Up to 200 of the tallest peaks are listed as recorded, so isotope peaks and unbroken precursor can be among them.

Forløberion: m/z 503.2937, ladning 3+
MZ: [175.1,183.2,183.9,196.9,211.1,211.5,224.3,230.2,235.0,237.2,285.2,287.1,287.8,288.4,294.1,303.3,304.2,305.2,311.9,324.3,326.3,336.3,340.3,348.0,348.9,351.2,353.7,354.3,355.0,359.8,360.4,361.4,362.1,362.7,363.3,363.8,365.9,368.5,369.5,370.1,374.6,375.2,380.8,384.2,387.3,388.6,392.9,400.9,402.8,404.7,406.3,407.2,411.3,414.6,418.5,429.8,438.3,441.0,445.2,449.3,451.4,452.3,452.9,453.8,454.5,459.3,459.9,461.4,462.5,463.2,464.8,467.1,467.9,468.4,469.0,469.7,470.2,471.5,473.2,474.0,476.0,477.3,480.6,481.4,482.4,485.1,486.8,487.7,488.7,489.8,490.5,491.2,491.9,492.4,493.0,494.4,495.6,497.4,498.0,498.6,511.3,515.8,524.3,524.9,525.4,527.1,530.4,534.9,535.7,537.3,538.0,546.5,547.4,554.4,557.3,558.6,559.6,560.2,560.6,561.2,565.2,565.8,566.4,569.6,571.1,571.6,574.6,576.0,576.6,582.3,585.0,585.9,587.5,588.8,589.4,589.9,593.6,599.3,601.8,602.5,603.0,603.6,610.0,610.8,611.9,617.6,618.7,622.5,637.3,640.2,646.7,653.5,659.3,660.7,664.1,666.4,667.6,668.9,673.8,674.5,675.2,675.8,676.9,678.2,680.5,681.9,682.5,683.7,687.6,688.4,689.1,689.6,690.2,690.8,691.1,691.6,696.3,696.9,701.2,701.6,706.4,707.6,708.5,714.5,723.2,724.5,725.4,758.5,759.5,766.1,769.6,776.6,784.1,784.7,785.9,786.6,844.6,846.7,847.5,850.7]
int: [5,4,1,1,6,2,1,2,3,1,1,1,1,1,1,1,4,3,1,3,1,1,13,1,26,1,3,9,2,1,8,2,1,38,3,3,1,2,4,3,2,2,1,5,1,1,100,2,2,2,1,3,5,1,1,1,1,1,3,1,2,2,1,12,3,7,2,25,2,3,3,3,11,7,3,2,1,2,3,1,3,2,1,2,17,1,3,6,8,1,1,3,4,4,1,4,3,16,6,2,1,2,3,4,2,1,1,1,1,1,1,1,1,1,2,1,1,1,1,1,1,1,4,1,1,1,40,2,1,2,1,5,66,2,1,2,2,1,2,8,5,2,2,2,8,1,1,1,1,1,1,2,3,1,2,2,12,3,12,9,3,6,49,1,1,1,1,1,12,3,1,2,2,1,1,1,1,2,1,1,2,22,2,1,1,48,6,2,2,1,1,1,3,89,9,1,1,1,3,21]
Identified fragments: y3 +GQR = 360.4, y4 +T = 461.4, y5 +L = 574.6, y6 +L = 687.6, y7 +P = 784.7, y7^2+ = 392.9, b3 +[+304.2071]-PAN = 587.5, b4 +H = 724.5, b4^2+ = 362.7, b6^2+ +PL = 467.9, b10^2+ = 667.6, b4-NH3 = 707.6, y3 isotope = 361.4, y4 isotope = 462.5, b4-NH3 isotope = 708.5, b4 isotope = 725.4, y7 isotope = 785.9
Top hit: [+304.2071]-PANHPLLTGQR, 99%
Molecular formula: C60[13C]7H111N19[15N]2O18
Calculated mass: 1506.8592 Da
Precursor mass error: +0.1 ppm
Share of listed intensity explained: 47%
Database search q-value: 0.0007
Protein: V-type proton ATPase catalytic subunit A (Atp6v1a, P50516)
Neutral mass: 1506.859 Da
Specificity: one end was not made by the enzyme
Order taken from the database: P1-N3, G9-Q10

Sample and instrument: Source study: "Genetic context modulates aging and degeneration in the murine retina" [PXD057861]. The sample originates from Mus musculus. Recorded for this sample: material: retina; mixed conditions: nine mouse strains at 4, 12 and 18 months, both sexes, plus pooled carrier channel. Proteins were digested with trypsin. Recorded with CID fragmentation (instrument: Orbitrap Eclipse). Low-resolution MS/MS; allow 0.5 m/z on fragment masses.